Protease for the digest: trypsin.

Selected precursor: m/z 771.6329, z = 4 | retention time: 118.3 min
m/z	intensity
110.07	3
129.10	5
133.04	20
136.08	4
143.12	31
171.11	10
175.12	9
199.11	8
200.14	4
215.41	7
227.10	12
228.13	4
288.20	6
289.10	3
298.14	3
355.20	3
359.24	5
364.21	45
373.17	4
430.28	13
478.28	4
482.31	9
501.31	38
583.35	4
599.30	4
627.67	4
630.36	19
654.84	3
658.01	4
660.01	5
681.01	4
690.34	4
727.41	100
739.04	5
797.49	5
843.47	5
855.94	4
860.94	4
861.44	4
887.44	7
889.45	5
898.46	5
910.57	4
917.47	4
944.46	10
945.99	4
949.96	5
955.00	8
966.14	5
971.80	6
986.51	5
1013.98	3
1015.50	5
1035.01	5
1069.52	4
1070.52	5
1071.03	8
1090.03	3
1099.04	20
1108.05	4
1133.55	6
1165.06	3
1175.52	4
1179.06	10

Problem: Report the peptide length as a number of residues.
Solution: 28 residues long.

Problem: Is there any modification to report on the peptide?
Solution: Yes. Modification entry: carbamidomethylation on C18 and carbamidomethylation on C21.

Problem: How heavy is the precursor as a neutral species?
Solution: A neutral mass of 3082.502 Da follows from (m/z − 1.00728) × 4.

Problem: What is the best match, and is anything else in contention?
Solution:
#1 GISDLTDKKEILEEHSLC(cam)AGC(cam)PEAAALR, probability 0.99

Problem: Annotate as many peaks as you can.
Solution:
110.07,Imm-H
133.04,Imm-C(cam)
143.12,a2
171.11,b2
175.12,y1
199.11,int. PE-CO
227.10,int. PE
288.20,y2
289.10,int. C(cam)AG
298.14,int. PEA
355.20,y7-H2O^2
359.24,y3
364.21,y7^2
373.17,b4
430.28,y4
501.31,y5
599.30,b16^3
630.36,y6
690.34,b18^3
727.41,y7
887.44,y8
889.45,b16-H2O^2
898.46,b16^2
944.46,y9
945.99,b17-H2O^2
955.00,b17^2
971.80,y26^3
1015.50,y10
1035.01,b18^2
1070.52,b19^2
1071.03,b19^2 isotope
1090.03,b20-H2O^2
1099.04,b20^2
1175.52,y11
1179.06,b21^2

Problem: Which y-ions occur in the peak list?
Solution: y1, y2, y3, y4, y5, y6, y7, y8, y9, y10, y11 and y26.

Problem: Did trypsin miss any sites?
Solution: n = 2; after K8 and K9.

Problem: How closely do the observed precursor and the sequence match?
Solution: Expected m/z 771.6339; deviation -1.2 ppm.

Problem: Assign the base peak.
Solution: mz=727.41; ion=y7; description=the last 7 residues (PEAAALR), charge 1+